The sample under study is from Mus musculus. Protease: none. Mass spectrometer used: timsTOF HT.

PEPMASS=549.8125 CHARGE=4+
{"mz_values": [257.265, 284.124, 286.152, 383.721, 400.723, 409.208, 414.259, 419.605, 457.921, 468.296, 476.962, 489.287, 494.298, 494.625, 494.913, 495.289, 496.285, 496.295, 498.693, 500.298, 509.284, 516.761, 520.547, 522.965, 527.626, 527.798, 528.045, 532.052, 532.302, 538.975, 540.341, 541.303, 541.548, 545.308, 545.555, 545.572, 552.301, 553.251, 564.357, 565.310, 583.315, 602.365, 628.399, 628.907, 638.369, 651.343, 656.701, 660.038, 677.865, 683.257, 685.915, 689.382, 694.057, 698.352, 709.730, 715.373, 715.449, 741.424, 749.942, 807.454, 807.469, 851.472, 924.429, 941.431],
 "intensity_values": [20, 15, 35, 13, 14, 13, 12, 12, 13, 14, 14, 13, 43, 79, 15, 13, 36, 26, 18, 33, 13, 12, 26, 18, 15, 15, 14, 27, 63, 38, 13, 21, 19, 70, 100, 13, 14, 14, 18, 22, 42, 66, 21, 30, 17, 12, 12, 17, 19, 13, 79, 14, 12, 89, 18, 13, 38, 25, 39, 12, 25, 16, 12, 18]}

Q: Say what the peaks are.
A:
286.15,b2
409.21,b10+++
468.30,a4
496.29,b4
500.30,y13+++
532.30,b13+++
545.31,prec-H2O++++
545.56,prec-NH3++++
564.36,y10++
565.31,b5-H2O
583.32,b5
602.37,y6
628.40,y11++
685.92,y12++
698.35,b6
715.45,y7
741.42,y13-NH3++
749.94,y13++
807.45,y14++
941.43,b8

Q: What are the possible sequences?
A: [+42.0106]-SRPLSDQDKRKQISVRGLA, probability 99%

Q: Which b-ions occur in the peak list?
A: b2, b4, b5, b6, b8, b10 and b13.

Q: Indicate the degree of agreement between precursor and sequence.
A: theoretical_mz=549.8106; error=+3.4 ppm.

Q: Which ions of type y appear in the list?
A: y6, y7, y10, y11, y12, y13 and y14.

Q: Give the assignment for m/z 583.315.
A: The peak at m/z 583.315 comes from b5, that is, the first 5 residues (SRPLS), charge 1+.